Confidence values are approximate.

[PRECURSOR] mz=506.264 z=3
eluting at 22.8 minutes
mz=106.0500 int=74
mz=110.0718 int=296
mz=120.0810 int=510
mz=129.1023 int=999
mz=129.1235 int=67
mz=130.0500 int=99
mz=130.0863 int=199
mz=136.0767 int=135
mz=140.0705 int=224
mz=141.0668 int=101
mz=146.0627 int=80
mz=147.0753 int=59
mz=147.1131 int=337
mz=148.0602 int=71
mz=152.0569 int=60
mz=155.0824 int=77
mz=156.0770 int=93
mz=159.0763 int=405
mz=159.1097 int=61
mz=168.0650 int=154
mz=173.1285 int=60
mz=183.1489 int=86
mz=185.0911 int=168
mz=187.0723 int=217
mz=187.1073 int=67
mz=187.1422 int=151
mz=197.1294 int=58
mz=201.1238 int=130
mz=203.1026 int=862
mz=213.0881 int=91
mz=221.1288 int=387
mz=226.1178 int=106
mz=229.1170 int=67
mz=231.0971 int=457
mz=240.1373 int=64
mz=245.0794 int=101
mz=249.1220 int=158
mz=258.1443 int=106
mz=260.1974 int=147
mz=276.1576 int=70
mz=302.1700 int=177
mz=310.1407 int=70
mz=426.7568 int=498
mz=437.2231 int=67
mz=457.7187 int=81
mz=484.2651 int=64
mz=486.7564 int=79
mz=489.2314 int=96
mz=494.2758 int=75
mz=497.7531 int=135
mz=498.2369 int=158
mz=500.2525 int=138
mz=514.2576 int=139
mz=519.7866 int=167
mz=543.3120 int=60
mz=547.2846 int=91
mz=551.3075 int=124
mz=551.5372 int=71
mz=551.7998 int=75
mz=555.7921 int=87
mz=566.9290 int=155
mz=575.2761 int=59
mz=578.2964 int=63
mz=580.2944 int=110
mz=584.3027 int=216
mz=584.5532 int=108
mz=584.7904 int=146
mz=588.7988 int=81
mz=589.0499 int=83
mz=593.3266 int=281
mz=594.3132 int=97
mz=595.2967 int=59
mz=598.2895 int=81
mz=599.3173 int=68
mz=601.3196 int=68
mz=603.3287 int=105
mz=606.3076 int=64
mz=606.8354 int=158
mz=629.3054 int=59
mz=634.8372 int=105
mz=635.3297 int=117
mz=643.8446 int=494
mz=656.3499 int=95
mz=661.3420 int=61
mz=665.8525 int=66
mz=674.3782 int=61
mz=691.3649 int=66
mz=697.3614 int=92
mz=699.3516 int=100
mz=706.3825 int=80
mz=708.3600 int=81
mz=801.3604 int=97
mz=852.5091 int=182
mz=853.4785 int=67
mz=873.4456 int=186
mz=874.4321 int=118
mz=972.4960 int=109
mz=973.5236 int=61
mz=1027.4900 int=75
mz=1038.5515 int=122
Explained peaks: 147.1131 [y1], 260.1974 [y2], 187.1422 [y3++], 852.5091 [y7], 426.7568 [y7++], 484.2651 [y8++], 1038.5515 [y9], 519.7866 [y9++], 593.3266 [y10++], 643.8446 [y11++], 708.3600 [y12++], 231.0971 [b2], 629.3054 [b11++], 129.1023 [y1-H2O], 130.0863 [y1-NH3], 634.8372 [y11-H2O++], 635.3297 [y11-NH3++], 699.3516 [y12-H2O++], 213.0881 [b2-H2O], 203.1026 [a2], 500.2525 [precursor-H2O+++], 110.0718 [imm. H], 120.0810 [imm. F]
Putative peptide: TETFADHREGILK
Reliability: firm
Mods: none | Elemental formula: C66H105N19O22 | Calculated monoisotopic mass: 1515.7682 Da | Explained intensity: 44% | Bonds covered: 9 of 12 | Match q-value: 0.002 | Observed mass: 1515.770 Da | Order not fixed by the main ion series: H7-G10

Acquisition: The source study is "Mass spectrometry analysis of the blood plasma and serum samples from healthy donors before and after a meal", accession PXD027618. Sample source (organism): Homo sapiens. Healthy donors gave serum before a meal and 3, 5, 7 and 9 h after a meal to follow how microbiota-derived (non-human) peptides in the bloodstream change over time after food intake. Serum peptidomes were searched against a combined human and human-microbiota protein database. Recorded for this sample: material: blood serum; clinical group: healthy; extract: endogenous peptides (below 10 kDa ultrafiltrate, C18 desalted). No digest: the peptides were measured without adding a protease. Acquisition instrument: Q Exactive HF.